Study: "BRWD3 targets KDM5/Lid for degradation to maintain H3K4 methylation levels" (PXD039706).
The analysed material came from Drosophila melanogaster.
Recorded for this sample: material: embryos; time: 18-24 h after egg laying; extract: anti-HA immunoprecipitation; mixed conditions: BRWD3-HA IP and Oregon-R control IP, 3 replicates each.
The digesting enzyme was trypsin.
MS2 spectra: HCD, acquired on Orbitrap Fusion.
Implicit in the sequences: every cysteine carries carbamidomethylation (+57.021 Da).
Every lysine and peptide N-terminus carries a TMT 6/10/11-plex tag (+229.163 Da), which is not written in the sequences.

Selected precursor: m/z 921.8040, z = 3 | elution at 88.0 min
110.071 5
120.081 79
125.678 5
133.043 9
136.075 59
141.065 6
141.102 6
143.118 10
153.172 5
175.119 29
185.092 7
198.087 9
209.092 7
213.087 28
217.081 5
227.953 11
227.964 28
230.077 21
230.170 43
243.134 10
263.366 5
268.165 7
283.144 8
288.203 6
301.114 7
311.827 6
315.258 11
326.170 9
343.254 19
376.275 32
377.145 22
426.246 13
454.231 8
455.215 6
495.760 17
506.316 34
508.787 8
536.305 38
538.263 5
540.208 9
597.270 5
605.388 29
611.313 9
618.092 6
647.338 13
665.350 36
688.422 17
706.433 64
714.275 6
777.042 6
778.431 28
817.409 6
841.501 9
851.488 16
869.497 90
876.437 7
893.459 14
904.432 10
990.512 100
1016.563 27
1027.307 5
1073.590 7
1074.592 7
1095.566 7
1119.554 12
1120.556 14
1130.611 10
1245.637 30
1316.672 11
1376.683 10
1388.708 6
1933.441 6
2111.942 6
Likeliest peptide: LYVTYFGGDAASGLEPDLECK - 99%
Chemical formula: C119[13C]8H193N25[15N]2O39S | Calculated monoisotopic mass: 2762.3879 Da | Mass error: +0.8 ppm | Matched intensity: 79% | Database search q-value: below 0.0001 | Neutral mass: 2762.390 Da | Order taken from the database: S12-L14
Explained peaks: [(990.512, "y6"), (869.497, "b5"), (120.081, "immonium F"), (706.433, "b4"), (136.075, "immonium Y"), (230.170, "tag ion"), (536.305, "y2"), (665.350, "y3"), (506.316, "b2"), (376.275, "y1"), (1245.637, "b9"), (605.388, "b3"), (778.431, "y4"), (213.087, "internal PD"), (1016.563, "b6"), (377.145, "internal FGGD"), (230.077, "internal GGD"), (343.254, "b1"), (495.760, "y6(2+)"), (688.422, "b4-H2O"), (851.488, "b5-H2O"), (893.459, "y5"), (1120.556, "y7 M+1"), (647.338, "y3-H2O"), (1119.554, "y7"), (1316.672, "b10"), (315.258, "a1"), (243.134, "internal LE"), (1376.683, "y10"), (1130.611, "b8"), (133.043, "immonium C(cam)"), (841.501, "a5"), (326.170, "internal PDL"), (1074.592, "b7 M+1"), (301.114, "internal GGDA"), (876.437, "y5-NH3"), (185.092, "internal PD-CO"), (1073.590, "b7"), (455.215, "internal LEPD"), (817.409, "y13(2+)")]